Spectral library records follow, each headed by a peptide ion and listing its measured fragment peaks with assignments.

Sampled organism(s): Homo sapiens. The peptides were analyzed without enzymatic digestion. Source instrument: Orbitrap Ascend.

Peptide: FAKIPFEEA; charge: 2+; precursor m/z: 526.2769
120.081|100 immonium F
129.102|22
136.076|45
157.134|7
159.092|7
165.055|12
166.086|13
182.082|21
188.071|20
191.118|22 a(2)
193.065|10
200.140|9
201.087|67 y(2)-18
213.124|8
217.134|12
219.113|10 b(2)
221.092|20
241.082|11
245.129|8
267.134|8
295.166|8
338.714|7
346.177|7
347.208|12 b(3)
354.202|9
364.188|15
370.161|11
374.171|15 internal-PFE
382.199|12
393.220|7
408.179|9
416.232|13
421.220|7
439.219|12
460.293|40 b(4)
469.716|13
503.214|13 internal-PFEE
517.281|9
543.280|13
574.255|7 y(5)-18
589.345|8
592.261|38 y(5)
615.353|9
660.383|25
686.395|16
688.380|63
704.414|15 b(6)
719.420|7
720.372|14
744.397|7
746.368|8
785.454|14
805.460|9 a(7)
815.443|7 b(7)-18
833.450|61 b(7)
849.414|13
859.454|12
865.482|7
886.481|22
903.495|16
904.481|9 y(8)
938.428|29
962.492|7 b(8)
1051.574|41
Est. probability: 99%